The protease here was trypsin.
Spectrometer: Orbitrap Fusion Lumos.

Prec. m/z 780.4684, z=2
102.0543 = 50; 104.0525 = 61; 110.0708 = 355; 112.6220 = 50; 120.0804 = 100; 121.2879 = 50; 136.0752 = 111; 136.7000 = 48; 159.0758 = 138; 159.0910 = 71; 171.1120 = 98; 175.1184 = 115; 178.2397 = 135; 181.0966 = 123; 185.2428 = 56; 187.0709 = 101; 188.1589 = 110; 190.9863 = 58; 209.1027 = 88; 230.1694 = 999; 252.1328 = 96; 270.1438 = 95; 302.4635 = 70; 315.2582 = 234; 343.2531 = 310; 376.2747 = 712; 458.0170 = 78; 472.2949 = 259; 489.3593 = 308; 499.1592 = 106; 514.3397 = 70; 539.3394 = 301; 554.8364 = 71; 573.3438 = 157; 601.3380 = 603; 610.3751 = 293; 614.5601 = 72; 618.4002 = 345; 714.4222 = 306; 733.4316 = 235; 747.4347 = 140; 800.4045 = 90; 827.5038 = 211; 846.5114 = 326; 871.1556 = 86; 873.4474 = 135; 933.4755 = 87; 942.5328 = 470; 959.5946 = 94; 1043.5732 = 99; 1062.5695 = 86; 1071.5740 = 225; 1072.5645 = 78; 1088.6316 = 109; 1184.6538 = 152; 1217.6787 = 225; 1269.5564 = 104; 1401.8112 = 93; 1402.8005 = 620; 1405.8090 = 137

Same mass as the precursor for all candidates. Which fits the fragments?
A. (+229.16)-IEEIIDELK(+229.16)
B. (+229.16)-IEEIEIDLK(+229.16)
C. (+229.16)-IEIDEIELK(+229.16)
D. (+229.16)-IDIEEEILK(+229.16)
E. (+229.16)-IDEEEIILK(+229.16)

Option A, (+229.16)-IEEIIDELK(+229.16). For the b and y ions, the match counts are 16 for A, 12 for B, 10 for C, 6 for D and 6 for E.

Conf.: 99%
What each peak is: 376.2747 is y1 | 489.3593 is y2 | 618.4002 is y3 | 733.4316 is y4 | 846.5114 is y5 | 959.5946 is y6 | 1088.6316 is y7 | 1217.6787 is y8 | 343.2531 is b1 | 472.2949 is b2 | 601.3380 is b3 | 714.4222 is b4 | 827.5038 is b5 | 942.5328 is b6 | 1071.5740 is b7 | 1184.6538 is b8 | 315.2582 is a1 | 573.3438 is a3 | 1043.5732 is a7 | 102.0543 is Imm-E | 230.1694 is whole tag | 1072.5645 is b7+i